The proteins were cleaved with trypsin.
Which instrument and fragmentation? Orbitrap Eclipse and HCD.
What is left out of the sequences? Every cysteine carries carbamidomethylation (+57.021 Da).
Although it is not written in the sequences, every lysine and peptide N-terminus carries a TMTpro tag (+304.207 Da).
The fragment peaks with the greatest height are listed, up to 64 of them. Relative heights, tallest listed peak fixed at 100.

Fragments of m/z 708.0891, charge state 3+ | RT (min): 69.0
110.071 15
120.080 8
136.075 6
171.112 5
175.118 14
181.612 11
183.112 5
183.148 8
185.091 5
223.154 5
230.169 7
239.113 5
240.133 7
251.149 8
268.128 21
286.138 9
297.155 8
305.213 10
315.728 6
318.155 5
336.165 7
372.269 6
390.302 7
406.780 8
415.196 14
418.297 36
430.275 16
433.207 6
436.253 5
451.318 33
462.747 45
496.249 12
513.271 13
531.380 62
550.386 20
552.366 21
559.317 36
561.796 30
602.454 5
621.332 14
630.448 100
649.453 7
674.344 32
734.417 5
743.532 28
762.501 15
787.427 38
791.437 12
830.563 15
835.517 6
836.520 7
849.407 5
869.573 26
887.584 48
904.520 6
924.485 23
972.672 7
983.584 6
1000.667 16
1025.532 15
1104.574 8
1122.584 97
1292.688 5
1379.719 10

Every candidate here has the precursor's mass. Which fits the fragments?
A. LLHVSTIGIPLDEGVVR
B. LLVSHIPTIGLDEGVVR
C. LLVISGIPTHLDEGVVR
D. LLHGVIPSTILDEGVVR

C, that is, LLVISGIPTHLDEGVVR.

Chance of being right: 0.99
Peak assignments:
630.448 b3
1122.584 y10
531.380 b2
887.584 b6
462.747 y8++
787.427 y7
418.297 b1
559.317 y5
674.344 y6
561.796 y10++
743.532 b4
869.573 b6-H2O
924.485 y8
268.128 int(EGV-H2O)
430.275 y4
1000.667 b7
1025.532 y9
110.071 H immonium
830.563 b5
175.118 y1
513.271 y9++
305.213 tag ion
1379.719 y13
286.138 int(EGV)
1104.574 y10-H2O
251.149 int(HL)
336.165 int(PTH)
390.302 a1
972.672 a7
1292.688 y12
602.454 a3
239.113 int(TH)
223.154 int(HL-CO)
318.155 int(PTH-H2O)
171.112 int(GI)